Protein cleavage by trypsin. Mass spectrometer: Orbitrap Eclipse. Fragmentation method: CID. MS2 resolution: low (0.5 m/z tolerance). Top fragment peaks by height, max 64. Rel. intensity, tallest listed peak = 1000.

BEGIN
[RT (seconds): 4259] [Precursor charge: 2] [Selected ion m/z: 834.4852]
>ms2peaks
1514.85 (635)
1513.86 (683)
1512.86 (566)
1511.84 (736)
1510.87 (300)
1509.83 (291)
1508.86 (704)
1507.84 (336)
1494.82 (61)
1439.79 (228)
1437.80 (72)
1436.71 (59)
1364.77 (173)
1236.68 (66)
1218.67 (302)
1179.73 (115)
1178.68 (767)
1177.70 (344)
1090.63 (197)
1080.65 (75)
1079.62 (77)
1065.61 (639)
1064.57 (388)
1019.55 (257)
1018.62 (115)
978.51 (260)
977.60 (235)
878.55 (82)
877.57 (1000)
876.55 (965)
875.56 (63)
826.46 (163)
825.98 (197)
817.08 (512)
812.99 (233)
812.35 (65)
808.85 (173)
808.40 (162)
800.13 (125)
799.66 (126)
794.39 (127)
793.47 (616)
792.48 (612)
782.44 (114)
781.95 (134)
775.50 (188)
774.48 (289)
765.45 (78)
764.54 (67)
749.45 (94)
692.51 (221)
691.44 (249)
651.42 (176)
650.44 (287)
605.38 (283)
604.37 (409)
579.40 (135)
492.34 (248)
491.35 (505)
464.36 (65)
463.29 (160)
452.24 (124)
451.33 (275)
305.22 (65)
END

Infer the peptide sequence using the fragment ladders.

Neutral mass 1666.956 Da (precursor m/z 834.4852, 2+).

y series, reading in from the C-terminus, initial value water plus a proton (19.018):
y1 451.33: +432.31 = K(+304.21)
y2 579.40: +128.07 = Q
y3 650.44: +71.04 = A
y5 876.55: +226.11 = perhaps E + P, or L/I + L/I (order unknown)
y6 977.60: +101.05 = T
y7 1064.57: +86.97 = S
y8 1177.70: +113.13 = L/I
The gap from the last y ion to the whole peptide (MH+) is 490.26, which corresponds to W with the terminal +304.21

Starting from a proton (1.007), the b series reads from the N-terminus:
b1 491.35: +490.34 = W with the terminal +304.21
b2 604.37: +113.02 = L/I
b3 691.44: +87.07 = S
b4 792.48: +101.04 = T
b6 1018.62: +226.14 = perhaps E + P, or L/I + L/I (order unknown)
Mass difference, last b ion to MH+ minus H2O: 631.33 = a stretch of undetermined residues

That gives (tmtpro)-WLST{226.14}AQK(tmtpro); these steps do not settle the rest. L stands for leucine or isoleucine, which have the same mass.

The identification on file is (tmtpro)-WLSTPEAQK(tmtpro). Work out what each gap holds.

PE weighs 226.095, for the gap of 226.14.
Calculated mass 1666.954 Da; observed 1666.956 Da.

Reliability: 0.99
Interpreted peaks: 876.55 y(5)+ | 792.48 b(4)+ | 491.35 b(1)+ | 604.37 b(2)+ | 1064.57 y(7)+ | 1177.70 y(8)+ | 774.48 b(4)-H2O+ | 650.44 y(3)+ | 451.33 y(1)+ | 691.44 b(3)+ | 977.60 y(6)+ | 775.50 b(4)-H2O+ isotope | 826.46 parent-NH3++ | 463.29 a(1)+ | 579.40 y(2)+ | 1018.62 b(6)+ | 764.54 a(4)+